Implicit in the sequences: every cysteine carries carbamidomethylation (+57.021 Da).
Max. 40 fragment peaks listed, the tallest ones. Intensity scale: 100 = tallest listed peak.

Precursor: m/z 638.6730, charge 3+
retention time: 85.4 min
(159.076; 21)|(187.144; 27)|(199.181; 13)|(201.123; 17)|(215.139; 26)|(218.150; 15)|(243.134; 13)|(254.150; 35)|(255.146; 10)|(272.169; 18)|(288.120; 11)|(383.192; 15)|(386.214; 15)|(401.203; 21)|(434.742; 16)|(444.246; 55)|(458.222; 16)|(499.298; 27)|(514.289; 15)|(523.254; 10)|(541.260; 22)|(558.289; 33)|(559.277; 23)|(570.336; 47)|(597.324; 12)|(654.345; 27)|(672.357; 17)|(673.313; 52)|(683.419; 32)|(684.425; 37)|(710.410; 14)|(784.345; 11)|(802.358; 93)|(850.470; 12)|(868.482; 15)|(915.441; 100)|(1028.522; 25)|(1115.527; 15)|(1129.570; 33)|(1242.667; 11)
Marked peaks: [(159.076, "b2"), (187.144, "TI-CO internal"), (201.123, "y2-NH3"), (215.139, "TI internal"), (218.150, "y2"), (243.134, "IE internal"), (254.150, "b3-H2O"), (288.120, "ADT internal"), (444.246, "y4"), (458.222, "b5"), (541.260, "b6-H2O"), (558.289, "y5"), (559.277, "b6"), (654.345, "b7-H2O"), (672.357, "b7"), (673.313, "y6"), (784.345, "y7-H2O"), (802.358, "y7"), (868.482, "b9-H2O"), (915.441, "y8"), (1028.522, "y9"), (1129.570, "y10"), (1242.667, "y11")]
Top candidate: ASIADTIITIIEDNPEAK, near certain
Modified residues: none
Formula: C83H140N20O31
Matched intensity: 68%
Cleavages seen: 12 of 17
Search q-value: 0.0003
Precursor neutral mass: 1912.997 Da
Order not fixed by the main ion series: A1-S2, I3-D5, P15-E16, A17-K18
Likely also present: VSVDLQDIEDILALNPR/3 at m/z 637.35, with y3 386.214, b4 401.203, y4 499.298, b5 514.289, y5 570.336, y6 683.419

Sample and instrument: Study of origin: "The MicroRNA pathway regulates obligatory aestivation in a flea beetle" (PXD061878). Sample: Psylliodes chrysocephalus. Recorded for this sample: material: whole body, adult females (pool of 4). Digestion protease: trypsin. Spectra were recorded on Q Exactive using HCD fragmentation.